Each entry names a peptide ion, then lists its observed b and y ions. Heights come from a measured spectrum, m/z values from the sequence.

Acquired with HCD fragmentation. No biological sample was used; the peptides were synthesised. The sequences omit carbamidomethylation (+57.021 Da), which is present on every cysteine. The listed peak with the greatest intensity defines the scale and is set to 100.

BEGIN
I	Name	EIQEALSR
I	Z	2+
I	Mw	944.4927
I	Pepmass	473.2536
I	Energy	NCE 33
175.1190,23% <y1>
243.1339,6% <b2>
262.1510,43% <y2>
352.1903,2% <y6^2>
371.1925,2% <b3>
375.2350,37% <y3>
446.2722,77% <y4>
575.3148,93% <y5>
703.3734,100% <y6>
816.4574,3% <y7>
END

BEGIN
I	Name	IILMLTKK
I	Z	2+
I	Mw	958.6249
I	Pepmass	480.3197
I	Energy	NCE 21
147.1128,4% <y1>
227.1754,49% <b2>
275.2078,1% <y2>
340.2595,8% <b3>
367.2357,12% <y6^2>
376.2554,3% <y3>
423.7777,10% <y7^2>
471.3000,4% <b4>
489.3395,7% <y4>
584.3840,1% <b5>
620.3800,19% <y5>
685.4317,1% <b6>
733.4641,100% <y6>
813.5267,2% <b7>
846.5481,10% <y7>
END

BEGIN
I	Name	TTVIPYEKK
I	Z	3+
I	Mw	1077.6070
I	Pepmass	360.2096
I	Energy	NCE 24
138.1075,1% <y2^2>
147.1128,3% <y1>
203.1026,18% <b2>
275.2078,8% <y2>
284.1605,7% <y4^2>
302.1711,3% <b3>
332.6869,58% <y5^2>
389.2289,21% <y6^2>
404.2504,8% <y3>
415.2551,3% <b4>
438.7631,7% <y7^2>
489.2870,11% <y8^2>
567.3137,11% <y4>
664.3665,100% <y5>
777.4505,13% <y6>
END

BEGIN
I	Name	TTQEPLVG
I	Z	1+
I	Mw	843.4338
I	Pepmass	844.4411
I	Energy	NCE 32
175.1077,18% <y2>
203.1026,7% <b2>
288.1918,10% <y3>
331.1612,18% <b3>
385.2445,100% <y4>
460.2038,40% <b4>
557.2566,9% <b5>
642.3457,5% <y6>
670.3406,14% <b6>
769.4091,10% <b7>
END

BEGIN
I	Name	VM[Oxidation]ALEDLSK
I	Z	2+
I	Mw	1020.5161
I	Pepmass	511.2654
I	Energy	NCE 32
147.1128,12% <y1>
234.1448,17% <y2>
247.1111,31% <b2>
318.1482,16% <b3>
347.2289,15% <y3>
431.2323,2% <b4>
461.7311,16% <y8^2>
462.2558,13% <y4>
591.2985,21% <y5>
675.3018,2% <b6>
704.3825,27% <y6>
775.4196,100% <y7>
922.4550,17% <y8>
END

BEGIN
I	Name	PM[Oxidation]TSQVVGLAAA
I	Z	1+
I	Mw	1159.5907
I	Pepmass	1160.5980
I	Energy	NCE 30
161.0921,6% <y2>
245.0954,57% <b2>
346.1431,100% <b3>
433.1751,22% <b4>
759.3705,32% <b7>
816.3920,17% <b8>
929.4761,60% <b9>
1000.5132,50% <b10>
1071.5503,26% <b11>
END

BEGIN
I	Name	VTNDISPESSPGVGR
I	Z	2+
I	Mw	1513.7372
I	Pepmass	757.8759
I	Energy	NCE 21
175.1190,2% <y1>
201.1234,4% <b2>
232.1404,12% <y2>
315.1663,4% <b3>
430.1932,26% <b4>
485.2831,23% <y5>
486.7409,2% <y10^2>
543.2773,41% <b5>
572.3151,8% <y6>
630.3093,31% <b6>
657.8179,14% <y13^2>
659.3471,7% <y7>
708.3417,6% <y14^2>
788.3897,2% <y8>
856.4047,4% <b8>
885.4424,92% <y9>
943.4367,3% <b9>
972.4745,100% <y10>
1030.4688,9% <b10>
1085.5586,11% <y11>
1200.5854,5% <y12>
1283.6113,7% <b13>
1314.6284,5% <y13>
END